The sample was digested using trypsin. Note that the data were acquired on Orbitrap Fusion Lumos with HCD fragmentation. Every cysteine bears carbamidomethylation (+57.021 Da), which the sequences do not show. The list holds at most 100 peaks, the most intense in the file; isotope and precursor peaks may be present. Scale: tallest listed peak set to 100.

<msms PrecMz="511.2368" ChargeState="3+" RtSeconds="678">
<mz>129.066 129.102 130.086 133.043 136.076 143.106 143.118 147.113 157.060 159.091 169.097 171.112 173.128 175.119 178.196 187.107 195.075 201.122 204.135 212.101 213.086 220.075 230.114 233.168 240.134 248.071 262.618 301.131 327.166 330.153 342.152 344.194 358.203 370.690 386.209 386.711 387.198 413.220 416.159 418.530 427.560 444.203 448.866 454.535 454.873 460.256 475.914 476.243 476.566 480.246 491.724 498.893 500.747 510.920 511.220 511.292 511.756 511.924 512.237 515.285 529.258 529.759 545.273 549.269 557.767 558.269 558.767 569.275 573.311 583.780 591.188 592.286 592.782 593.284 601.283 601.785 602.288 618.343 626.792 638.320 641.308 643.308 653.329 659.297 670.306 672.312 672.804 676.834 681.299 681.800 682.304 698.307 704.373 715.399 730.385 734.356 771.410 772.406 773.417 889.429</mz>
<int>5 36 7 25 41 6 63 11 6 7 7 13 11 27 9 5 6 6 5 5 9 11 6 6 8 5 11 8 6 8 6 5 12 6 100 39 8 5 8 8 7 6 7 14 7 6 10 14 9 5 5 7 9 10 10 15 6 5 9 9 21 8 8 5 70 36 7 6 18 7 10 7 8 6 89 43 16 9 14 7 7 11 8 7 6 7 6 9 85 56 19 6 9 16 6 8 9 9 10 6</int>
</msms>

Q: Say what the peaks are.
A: y1 (175.119); y6 (771.410); y6^2 (386.209); y9^2 (500.747); y10^2 (529.258); y11^2 (557.767); y12^2 (601.283); y13^2 (681.299); y13^3 (454.535); b2 (171.112); y12-H2O^2 (592.286); a2 (143.118); int. DP (213.086); int. CS-CO (220.075); int. CS (248.071); immonium C(cam) (133.043); y6^2+i (386.711); y13^3+i (454.873); y10^2+i (529.759); y11^2+i (558.269); y11^2+2i (558.767); y12^2+i (601.785); y12^2+2i (602.288); y13^2+i (681.800); y13^2+2i (682.304)

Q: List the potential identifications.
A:
1. GICSGGGGDPERVDR (very high)